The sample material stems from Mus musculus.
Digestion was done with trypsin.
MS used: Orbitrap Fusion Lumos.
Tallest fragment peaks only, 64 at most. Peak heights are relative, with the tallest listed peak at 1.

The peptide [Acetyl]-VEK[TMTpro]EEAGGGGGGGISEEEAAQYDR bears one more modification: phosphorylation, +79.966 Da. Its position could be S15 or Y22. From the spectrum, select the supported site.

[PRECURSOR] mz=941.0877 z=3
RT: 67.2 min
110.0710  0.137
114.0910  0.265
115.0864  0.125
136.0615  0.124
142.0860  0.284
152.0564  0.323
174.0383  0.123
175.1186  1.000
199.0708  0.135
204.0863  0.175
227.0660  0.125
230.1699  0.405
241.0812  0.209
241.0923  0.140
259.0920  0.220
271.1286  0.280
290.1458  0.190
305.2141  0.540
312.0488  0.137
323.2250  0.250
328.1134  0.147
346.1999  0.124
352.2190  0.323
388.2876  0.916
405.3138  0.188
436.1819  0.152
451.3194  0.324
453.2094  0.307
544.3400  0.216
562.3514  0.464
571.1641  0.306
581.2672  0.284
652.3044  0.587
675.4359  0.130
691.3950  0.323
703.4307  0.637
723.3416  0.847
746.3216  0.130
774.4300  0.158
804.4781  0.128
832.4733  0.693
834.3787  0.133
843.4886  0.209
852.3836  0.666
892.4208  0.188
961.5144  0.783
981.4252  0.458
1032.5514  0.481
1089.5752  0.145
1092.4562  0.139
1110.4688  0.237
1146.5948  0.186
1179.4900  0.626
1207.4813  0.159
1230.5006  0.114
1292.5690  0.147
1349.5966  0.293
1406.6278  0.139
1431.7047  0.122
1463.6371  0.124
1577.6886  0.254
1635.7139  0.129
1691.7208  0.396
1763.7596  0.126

The evidence from y5 at 652.3044, y6 at 723.3416 and y7 at 852.3836 fits S15 and not Y22. Modification site S15, peptide [Acetyl]-VEK[TMTpro]EEAGGGGGGGIS[Phospho]EEEAAQYDR.

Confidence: 99%
Peak labels: y1 +R = 175.1186 | y2 +D = 290.1458 | y3 +Y = 453.2094 | y4 +Q = 581.2672 | y5 +A = 652.3044 | y6 +A = 723.3416 | y7 +E = 852.3836 | y8 +E = 981.4252 | y9 +E = 1110.4688 | b1 +[Acetyl]-V = 142.0860 | b2 +E = 271.1286 | b3 +K[TMTpro] = 703.4307 | b3^2 = 352.2190 | b4 +E = 832.4733 | b5 +E = 961.5144 | b6 +A = 1032.5514 | b7 +G = 1089.5752 | b8 +G = 1146.5948 | b13 = 1431.7047 | y3-NH3 = 436.1819 | y7-H2O = 834.3787 | y9-H2O = 1092.4562 | y10-H3PO4 = 1179.4900 | y11-H3PO4 = 1292.5690 | y12-H3PO4 = 1349.5966 | y13-H3PO4 = 1406.6278 | y14-H3PO4 = 1463.6371 | y16-H3PO4 = 1577.6886 | y18-H3PO4 = 1691.7208 | a1 = 114.0910 | a3 = 675.4359 | a4 = 804.4781 | internal-EE-H2O = 241.0812 | internal-EE = 259.0920 | internal-EK[TMTpro]-H2O = 544.3400 | internal-EK[TMTpro] = 562.3514 | internal-EK[TMTpro]E = 691.3950 | tag ion = 305.2141